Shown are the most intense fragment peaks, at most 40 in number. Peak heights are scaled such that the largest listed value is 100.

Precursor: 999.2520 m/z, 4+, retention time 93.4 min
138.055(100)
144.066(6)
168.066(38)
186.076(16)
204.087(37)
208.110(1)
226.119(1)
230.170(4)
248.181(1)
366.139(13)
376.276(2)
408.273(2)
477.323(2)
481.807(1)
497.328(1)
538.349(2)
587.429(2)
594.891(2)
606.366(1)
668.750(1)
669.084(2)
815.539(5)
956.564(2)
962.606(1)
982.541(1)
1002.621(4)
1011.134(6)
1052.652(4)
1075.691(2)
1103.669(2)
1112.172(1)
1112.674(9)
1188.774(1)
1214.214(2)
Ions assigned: [(376.276, "y1"), (477.323, "y2"), (606.366, "y3"), (587.429, "b1"), (815.539, "b3"), (408.273, "b3^2"), (962.606, "b4"), (481.807, "b4^2"), (1075.691, "b5"), (538.349, "b5^2"), (1188.774, "b6"), (594.891, "b6^2"), (138.055, "HexNAc fragment oxonium"), (144.066, "HexNAc fragment oxonium"), (168.066, "HexNAc-2H2O oxonium"), (186.076, "HexNAc-H2O oxonium"), (204.087, "HexNAc oxonium"), (366.139, "HexHexNAc oxonium"), (1011.134, "Y0^2"), (1112.674, "Y1^2"), (1214.214, "Y2^2"), (230.170, "whole tag")]
Proposed peptide: [TMT6plex]-K[TMT6plex]LDFIILNETK[TMT6plex] plus an N-glycan near 1972 Da; its composition is open, taking the precursor as the M+1 isotope peak
Chance of being right: 90%
Observed mass: 3992.979 Da

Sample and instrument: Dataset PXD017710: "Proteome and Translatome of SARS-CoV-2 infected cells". The sample material stems from Homo sapiens. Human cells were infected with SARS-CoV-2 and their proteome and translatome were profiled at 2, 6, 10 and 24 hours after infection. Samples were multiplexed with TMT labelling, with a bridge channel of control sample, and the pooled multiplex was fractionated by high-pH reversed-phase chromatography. Recorded for this sample: run type: fraction series; material: cells; fraction: 6. Proteins were digested with trypsin. The instrument was Q Exactive HF, and the fragmentation method was HCD.